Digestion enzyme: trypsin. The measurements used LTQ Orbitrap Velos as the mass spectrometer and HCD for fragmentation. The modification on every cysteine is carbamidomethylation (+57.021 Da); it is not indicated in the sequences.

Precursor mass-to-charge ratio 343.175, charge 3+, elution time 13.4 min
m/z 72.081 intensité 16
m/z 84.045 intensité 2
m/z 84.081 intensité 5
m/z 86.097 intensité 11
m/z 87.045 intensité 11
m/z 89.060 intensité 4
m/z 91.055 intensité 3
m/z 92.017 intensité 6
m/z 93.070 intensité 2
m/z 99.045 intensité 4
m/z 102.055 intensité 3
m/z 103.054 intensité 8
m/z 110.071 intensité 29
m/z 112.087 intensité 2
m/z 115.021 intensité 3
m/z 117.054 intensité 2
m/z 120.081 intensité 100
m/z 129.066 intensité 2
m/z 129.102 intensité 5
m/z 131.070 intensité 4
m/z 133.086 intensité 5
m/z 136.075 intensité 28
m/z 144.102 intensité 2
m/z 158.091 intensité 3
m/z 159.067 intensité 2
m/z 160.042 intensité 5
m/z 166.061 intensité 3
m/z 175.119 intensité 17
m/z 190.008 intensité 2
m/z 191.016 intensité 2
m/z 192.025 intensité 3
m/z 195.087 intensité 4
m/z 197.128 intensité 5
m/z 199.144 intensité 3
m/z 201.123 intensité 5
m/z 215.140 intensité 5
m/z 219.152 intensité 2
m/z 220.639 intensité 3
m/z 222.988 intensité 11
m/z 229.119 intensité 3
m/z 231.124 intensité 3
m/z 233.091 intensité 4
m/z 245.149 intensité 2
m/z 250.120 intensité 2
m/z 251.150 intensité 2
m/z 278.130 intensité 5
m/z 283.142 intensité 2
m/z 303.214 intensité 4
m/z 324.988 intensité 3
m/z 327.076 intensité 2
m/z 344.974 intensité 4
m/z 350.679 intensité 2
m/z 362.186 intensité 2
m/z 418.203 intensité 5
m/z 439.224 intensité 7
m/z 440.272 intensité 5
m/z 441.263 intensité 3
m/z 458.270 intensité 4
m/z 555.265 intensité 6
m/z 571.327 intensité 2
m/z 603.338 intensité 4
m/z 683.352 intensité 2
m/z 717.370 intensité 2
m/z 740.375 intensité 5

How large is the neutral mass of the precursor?
1026.503 Da, which is the difference m/z − 1.00728 multiplied by 3.

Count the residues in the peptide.
Residues: 7.

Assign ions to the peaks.
175.119 y1; 303.214 y2; 440.272 y3; 220.639 y3 2+; 603.338 y4; 717.370 y5; 158.091 y1-NH3; 350.679 y5-NH3 2+; 418.203 b6-H2O 2+; 283.142 a2; 84.081 K-NH3 immonium; 110.071 H immonium; 112.087 R-NH3 immonium; 120.081 F immonium; 136.075 Y immonium

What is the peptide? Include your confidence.
FYNYHKR
Est. probability: 0.99
Competing matches: -